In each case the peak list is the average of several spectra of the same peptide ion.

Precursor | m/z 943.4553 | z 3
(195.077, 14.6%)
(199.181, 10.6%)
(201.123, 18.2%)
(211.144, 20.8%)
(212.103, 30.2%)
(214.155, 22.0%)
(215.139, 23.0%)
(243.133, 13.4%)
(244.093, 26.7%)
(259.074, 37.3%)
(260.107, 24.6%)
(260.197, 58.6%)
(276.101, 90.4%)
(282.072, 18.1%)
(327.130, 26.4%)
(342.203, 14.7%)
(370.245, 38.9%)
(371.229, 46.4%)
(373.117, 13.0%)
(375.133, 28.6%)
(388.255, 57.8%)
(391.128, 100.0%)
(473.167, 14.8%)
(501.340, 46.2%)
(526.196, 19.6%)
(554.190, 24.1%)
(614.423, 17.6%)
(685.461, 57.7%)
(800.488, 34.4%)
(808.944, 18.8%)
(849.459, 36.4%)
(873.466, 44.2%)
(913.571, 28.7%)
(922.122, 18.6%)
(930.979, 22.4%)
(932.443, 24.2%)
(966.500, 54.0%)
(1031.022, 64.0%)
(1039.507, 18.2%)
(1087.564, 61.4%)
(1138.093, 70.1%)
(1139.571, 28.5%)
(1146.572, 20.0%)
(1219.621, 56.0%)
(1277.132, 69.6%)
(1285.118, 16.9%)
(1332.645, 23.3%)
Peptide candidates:
1. M[Oxidation]QDYTLEADEGRDMMLLDALIQLK, 0.99
PTMs: oxidation on M1; Chemical formula: C120H198N30O42S3; Matched intensity: 79%; Backbone bonds with an ion: 16 of 23; Protein match: Succinate dehydrogenase iron-sulfur subunit (sdhB, P07014); Position in protein: 20-43; Protein's organism: Escherichia coli; Residues the ladder does not order: M1-Q2, G11-L16, L23-K24
Fragment assignments:
(195.077, 14.6%) unknown
(199.181, 10.6%) unknown
(201.123, 18.2%) unknown
(211.144, 20.8%) unknown
(212.103, 30.2%) b2-CH4SO
(214.155, 22.0%) unknown
(215.139, 23.0%) TL internal
(243.133, 13.4%) LE internal
(244.093, 26.7%) QD internal
(259.074, 37.3%) b2-NH3
(260.107, 24.6%) unknown
(260.197, 58.6%) y2
(276.101, 90.4%) b2
(282.072, 18.1%) unknown
(327.130, 26.4%) b3-CH4SO
(342.203, 14.7%) LLD internal
(370.245, 38.9%) y3-H2O
(371.229, 46.4%) y3-NH3
(373.117, 13.0%) b3-H2O
(375.133, 28.6%) unknown
(388.255, 57.8%) y3
(391.128, 100.0%) b3
(473.167, 14.8%) unknown
(501.340, 46.2%) y4
(526.196, 19.6%) a4
(554.190, 24.1%) b4
(614.423, 17.6%) y5
(685.461, 57.7%) y6
(800.488, 34.4%) y7
(808.944, 18.8%) y14^2
(849.459, 36.4%) unknown
(873.466, 44.2%) y15^2
(913.571, 28.7%) y8
(922.122, 18.6%) parent-CH4SO^3
(930.979, 22.4%) y16^2
(932.443, 24.2%) unknown
(966.500, 54.0%) y17^2
(1031.022, 64.0%) y18^2
(1039.507, 18.2%) unknown
(1087.564, 61.4%) y19^2
(1138.093, 70.1%) y20^2
(1139.571, 28.5%) unknown
(1146.572, 20.0%) unknown
(1219.621, 56.0%) y21^2
(1277.132, 69.6%) y22^2
(1285.118, 16.9%) unknown
(1332.645, 23.3%) unknown

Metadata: Sample species: Escherichia coli. Peptides were fragmented with HCD.